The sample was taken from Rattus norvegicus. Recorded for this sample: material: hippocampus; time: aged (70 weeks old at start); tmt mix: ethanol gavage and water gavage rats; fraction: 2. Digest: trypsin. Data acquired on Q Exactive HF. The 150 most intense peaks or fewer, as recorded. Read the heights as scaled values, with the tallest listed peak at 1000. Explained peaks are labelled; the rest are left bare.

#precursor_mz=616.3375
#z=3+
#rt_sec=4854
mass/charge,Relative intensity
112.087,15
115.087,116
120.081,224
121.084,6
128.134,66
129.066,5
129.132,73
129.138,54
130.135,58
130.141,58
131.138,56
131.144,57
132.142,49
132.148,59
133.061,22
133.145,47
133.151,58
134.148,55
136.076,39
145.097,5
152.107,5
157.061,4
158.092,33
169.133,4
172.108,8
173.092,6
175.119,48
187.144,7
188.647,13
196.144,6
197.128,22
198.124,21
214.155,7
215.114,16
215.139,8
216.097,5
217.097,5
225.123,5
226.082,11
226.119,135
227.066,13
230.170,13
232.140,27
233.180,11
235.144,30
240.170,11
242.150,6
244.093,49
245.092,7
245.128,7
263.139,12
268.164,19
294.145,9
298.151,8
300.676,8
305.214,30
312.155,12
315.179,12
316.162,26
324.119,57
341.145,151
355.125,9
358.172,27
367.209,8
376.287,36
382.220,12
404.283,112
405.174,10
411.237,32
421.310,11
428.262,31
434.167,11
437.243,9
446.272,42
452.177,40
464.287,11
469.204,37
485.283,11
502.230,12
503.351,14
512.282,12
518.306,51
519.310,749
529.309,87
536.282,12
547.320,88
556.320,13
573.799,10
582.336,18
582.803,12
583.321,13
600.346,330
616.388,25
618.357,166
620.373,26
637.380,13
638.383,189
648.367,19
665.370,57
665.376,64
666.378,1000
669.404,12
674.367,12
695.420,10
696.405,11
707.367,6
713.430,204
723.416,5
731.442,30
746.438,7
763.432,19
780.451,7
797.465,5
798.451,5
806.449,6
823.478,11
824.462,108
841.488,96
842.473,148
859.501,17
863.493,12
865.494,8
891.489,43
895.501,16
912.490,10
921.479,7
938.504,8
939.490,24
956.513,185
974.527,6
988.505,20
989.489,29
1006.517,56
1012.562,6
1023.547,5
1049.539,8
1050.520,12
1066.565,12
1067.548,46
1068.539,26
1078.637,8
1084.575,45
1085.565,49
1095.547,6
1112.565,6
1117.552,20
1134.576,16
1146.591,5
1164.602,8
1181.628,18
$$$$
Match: unidentified
Precursor neutral mass: 1845.991 Da